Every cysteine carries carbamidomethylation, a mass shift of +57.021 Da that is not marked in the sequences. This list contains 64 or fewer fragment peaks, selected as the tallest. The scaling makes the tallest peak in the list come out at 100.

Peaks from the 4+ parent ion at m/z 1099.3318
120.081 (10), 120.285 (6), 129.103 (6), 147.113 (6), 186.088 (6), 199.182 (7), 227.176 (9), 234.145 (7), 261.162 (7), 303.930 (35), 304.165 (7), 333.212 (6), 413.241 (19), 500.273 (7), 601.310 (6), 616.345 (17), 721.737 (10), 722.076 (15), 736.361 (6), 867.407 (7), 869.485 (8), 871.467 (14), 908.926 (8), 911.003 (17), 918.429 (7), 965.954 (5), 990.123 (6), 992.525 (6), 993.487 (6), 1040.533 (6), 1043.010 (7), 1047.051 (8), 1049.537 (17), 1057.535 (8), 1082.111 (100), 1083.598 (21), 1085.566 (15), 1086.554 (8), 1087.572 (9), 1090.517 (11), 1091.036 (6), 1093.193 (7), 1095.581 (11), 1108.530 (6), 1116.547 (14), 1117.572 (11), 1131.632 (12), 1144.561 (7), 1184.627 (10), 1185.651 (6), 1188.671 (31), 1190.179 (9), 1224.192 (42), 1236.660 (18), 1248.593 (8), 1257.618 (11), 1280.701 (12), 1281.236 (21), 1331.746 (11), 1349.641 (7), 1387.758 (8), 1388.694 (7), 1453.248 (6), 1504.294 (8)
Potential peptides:
1) LLESKEELDSLMTDETIANVPILILGNKIDRPEAISEER (90%)
Formula: C190H321N49O67S
Precursor mass error: +1.0 ppm
Explained intensity: 41%
Backbone bonds with an ion: 11 of 38
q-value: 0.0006
Taxon: Mus musculus
Observed mass: 4393.298 Da
Fragment ions: 199.182 a2, 227.176 b2, 304.165 y2, 500.273 internal KEEL, 721.737 y19^3, 722.076 y19^3 M+1, 736.361 b13-H2O^2, 867.407 b15^2, 908.926 b16-H2O^2, 965.954 b17-NH3^2, 1040.533 b9-NH3, 1057.535 b9, 1082.111 y19^2, 1086.554 y9, 1116.547 b20^2, 1131.632 y20^2, 1144.561 b10, 1188.671 y21^2, 1224.192 y22^2, 1388.694 b12

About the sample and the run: Derived from Mus musculus. MTBE/MeOH/NH4Cl extraction; protein pellet lysed in urea, reduced, alkylated, trypsin digested, C18 desalted; nanoLC Q Exactive HF-X, DDA, positive mode. Experimental condition: genotype: wild type; health: healthy. The digest was prepared with trypsin. Mass spectrometer: Q Exactive HF-X. Fragmentation method: HCD.